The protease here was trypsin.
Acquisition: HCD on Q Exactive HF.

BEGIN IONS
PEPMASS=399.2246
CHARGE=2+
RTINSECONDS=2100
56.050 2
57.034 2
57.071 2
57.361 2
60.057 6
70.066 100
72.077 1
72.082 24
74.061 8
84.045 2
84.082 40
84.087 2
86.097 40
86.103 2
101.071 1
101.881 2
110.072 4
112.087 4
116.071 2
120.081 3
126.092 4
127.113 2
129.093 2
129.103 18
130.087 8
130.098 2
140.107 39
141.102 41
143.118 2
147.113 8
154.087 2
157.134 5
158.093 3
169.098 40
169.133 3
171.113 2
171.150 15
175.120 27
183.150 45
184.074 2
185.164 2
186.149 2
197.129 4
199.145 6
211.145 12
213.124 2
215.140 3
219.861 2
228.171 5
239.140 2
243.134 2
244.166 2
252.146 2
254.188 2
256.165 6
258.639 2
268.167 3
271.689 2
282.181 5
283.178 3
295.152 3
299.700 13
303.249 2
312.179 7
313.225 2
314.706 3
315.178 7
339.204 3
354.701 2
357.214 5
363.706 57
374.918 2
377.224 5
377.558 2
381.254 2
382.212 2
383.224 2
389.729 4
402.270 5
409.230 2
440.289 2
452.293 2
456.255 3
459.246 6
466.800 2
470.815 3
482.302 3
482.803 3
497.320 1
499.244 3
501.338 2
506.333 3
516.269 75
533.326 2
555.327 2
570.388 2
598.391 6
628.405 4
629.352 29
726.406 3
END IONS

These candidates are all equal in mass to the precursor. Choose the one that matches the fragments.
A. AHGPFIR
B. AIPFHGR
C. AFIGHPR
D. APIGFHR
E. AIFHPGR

D, namely APIGFHR. Matched ions (b and y): 3 for A, 6 for B, 4 for C, 12 for D and 3 for E.

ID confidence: 99%
Annotation: 70.066 (Imm-P), 516.269 (y4), 363.706 (y6^2), 183.150 (PI-28 internal), 141.102 (a2), 169.098 (b2), 86.097 (Imm-L/I), 629.352 (y5), 175.120 (y1), 211.145 (PI internal), 315.178 (y5^2), 312.179 (y2), 459.246 (y3), 282.181 (b3), 110.072 (Imm-H), 112.087 (Imm-R-17), 295.152 (y2-17), 339.204 (b4), 726.406 (y6), 158.093 (y1-17), 120.081 (Imm-F), 268.167 (PIG internal), 499.244 (y4-17), 143.118 (IG-28 internal), 258.639 (y4^2), 171.113 (IG internal), 254.188 (a3)